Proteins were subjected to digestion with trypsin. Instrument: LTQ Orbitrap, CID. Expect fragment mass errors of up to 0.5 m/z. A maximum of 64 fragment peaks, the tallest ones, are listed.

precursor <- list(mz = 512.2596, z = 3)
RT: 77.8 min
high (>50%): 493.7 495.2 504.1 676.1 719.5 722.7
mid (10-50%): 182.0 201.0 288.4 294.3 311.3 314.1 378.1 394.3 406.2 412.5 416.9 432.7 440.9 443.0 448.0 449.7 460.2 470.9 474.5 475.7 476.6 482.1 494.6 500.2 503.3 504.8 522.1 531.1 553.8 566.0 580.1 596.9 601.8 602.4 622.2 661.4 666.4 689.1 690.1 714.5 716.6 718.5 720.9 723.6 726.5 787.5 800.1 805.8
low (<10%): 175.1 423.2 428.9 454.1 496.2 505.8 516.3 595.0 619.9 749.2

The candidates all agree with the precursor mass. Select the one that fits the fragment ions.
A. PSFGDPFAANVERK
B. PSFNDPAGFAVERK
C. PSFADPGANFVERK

Choice A, PSFGDPFAANVERK. Matched b and y ions per candidate: 10 for A, 6 for B and 5 for C.

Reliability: 99%
Fragment assignments: 394.3 (y7²⁺) | 602.4 (y11²⁺) | 676.1 (y12²⁺) | 716.6 (y6) | 719.5 (y13²⁺) | 787.5 (y7)